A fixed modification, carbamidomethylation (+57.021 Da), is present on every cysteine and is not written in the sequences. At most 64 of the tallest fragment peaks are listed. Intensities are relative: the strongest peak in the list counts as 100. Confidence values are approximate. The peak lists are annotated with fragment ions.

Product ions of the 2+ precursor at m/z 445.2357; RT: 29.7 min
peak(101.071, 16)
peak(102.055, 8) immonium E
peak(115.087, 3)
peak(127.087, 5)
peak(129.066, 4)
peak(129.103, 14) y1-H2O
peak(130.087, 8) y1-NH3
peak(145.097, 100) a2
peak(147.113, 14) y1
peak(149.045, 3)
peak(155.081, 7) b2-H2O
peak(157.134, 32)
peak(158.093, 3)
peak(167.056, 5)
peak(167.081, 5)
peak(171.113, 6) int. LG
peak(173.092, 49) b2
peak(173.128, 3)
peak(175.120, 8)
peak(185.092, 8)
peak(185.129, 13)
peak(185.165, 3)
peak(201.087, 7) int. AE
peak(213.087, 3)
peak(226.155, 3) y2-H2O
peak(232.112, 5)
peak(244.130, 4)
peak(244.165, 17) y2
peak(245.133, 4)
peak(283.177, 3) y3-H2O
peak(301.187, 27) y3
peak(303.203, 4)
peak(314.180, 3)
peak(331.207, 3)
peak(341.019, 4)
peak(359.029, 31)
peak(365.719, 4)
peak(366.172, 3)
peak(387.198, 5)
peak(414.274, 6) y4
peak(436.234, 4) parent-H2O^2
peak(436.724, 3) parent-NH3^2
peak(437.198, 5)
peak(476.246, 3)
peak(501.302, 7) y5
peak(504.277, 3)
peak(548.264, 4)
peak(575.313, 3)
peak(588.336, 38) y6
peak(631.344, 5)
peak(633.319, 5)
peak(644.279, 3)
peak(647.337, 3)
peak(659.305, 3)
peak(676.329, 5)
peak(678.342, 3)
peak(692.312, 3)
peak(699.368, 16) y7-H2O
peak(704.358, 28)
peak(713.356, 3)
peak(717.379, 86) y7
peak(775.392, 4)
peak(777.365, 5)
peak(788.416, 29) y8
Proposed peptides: {"TAESSLGPK": 0.99}
Modified residues: none | Elemental formula: C37H64N10O15 | Matched intensity: 62% | Cleavages seen: 8 of 8 | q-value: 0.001 | Protein: Ataxin 2 (ATXN2, A0A8V1A9A2) | Location: 118-126 | Organism: Gallus gallus | Order taken from the database: none

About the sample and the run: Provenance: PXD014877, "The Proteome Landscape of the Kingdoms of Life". Experimental condition: organism: Gallus gallus; fraction: high-pH fraction 7. Digested with trypsin. Run on Q Exactive, fragmented with HCD.